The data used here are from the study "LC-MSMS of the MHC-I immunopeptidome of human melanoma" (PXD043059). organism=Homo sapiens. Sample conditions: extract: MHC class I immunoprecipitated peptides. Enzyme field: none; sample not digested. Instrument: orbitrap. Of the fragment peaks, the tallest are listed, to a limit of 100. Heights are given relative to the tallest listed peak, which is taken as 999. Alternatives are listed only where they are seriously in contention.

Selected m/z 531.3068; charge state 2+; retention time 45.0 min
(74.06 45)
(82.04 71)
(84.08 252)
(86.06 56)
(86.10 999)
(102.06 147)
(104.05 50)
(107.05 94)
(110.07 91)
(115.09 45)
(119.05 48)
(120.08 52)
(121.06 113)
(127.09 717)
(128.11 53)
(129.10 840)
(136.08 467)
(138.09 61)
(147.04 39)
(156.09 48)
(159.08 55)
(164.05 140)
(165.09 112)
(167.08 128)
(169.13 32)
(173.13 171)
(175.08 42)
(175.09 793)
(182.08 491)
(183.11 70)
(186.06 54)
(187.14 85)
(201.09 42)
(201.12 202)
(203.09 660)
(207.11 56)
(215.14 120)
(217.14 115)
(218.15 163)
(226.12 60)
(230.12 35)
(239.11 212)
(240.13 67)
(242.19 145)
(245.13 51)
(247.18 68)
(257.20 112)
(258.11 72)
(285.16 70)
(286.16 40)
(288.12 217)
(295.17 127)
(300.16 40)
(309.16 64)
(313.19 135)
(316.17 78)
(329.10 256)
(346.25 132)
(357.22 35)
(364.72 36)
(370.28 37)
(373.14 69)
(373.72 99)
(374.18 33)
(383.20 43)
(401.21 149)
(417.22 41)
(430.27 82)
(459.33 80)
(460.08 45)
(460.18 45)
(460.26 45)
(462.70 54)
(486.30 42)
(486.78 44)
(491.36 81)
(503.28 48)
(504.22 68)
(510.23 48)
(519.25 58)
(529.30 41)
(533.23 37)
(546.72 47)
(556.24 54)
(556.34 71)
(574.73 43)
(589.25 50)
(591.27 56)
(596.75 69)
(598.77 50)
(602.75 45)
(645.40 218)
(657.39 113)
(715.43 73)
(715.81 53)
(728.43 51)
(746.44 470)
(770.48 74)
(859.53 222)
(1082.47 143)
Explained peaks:
74.06,immonium T
84.08,immonium K-NH3
86.10,immonium L/I
102.06,immonium E
104.05,immonium M
175.09,a2
201.12,y2-NH3
203.09,b2
218.15,y2
288.12,int TGE
300.16,int GEL
316.17,b3
346.25,y3
364.72,y7-H2O++
370.28,int LKK
373.72,y7++
401.21,int LTGE
417.22,b4
430.27,y8++
459.33,y4
486.78,b9++
645.40,y6
728.43,y7-H2O
746.44,y7
859.53,y8
Candidates:
- AMLTGELKKA (confidence 0.99)
Mass error: +3.7 ppm | Share of listed intensity explained: 41% | Bonds covered: 7 of 9 | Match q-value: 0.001 | Source protein: Tryptophan--tRNA ligase, cytoplasmic (WARS1, P23381) | Measured neutral mass: 1060.599 Da